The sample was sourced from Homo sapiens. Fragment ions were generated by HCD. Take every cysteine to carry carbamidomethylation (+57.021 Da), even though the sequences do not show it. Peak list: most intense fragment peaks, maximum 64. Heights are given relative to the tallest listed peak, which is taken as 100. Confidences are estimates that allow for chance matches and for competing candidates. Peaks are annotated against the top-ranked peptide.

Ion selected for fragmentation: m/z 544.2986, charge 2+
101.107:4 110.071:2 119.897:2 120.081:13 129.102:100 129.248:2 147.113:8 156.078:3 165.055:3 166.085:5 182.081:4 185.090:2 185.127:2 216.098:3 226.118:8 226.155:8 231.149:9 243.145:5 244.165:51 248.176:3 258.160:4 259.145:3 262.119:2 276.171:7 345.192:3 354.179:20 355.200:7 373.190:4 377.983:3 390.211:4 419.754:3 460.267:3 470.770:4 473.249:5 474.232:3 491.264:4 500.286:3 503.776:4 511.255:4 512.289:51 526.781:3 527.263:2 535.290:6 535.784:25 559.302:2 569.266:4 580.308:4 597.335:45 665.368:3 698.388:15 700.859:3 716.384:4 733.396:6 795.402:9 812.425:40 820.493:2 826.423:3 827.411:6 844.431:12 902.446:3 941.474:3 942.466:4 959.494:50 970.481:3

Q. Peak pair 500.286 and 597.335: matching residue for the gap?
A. Peak-to-peak difference 97.049; matches proline (P), residue mass 97.053.

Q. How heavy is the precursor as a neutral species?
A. M = (m/z − 1.00728) × 2 = 1086.583 Da.

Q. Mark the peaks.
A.
a1	101.11
Imm-F	120.08
y1-H2O	129.10
y1	147.11
int(NT)	216.10
int(PQ)	226.12
y2-H2O	226.16
y2	244.17
a2	248.18
b2-H2O	258.16
b2-NH3	259.15
int(FN)	262.12
b2	276.17
int(PQQ)	354.18
y3-NH3	355.20
b3-NH3	373.19
b3	390.21
b4-H2O	473.25
b4-NH3	474.23
b4	491.26
y4	500.29
p-H2O++	535.29
p-NH3++	535.78
y5-NH3	580.31
y5	597.34
y6	698.39
y7-NH3	795.40
y7	812.43
b7-H2O	826.42
b7-NH3	827.41
b7	844.43
y8-NH3	942.47
y8	959.49

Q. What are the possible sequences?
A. KFNTPQQPK
How sure: 0.99

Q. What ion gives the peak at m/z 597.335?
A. The peak at m/z 597.335 comes from y5, that is, the last 5 residues (PQQPK), charge 1+.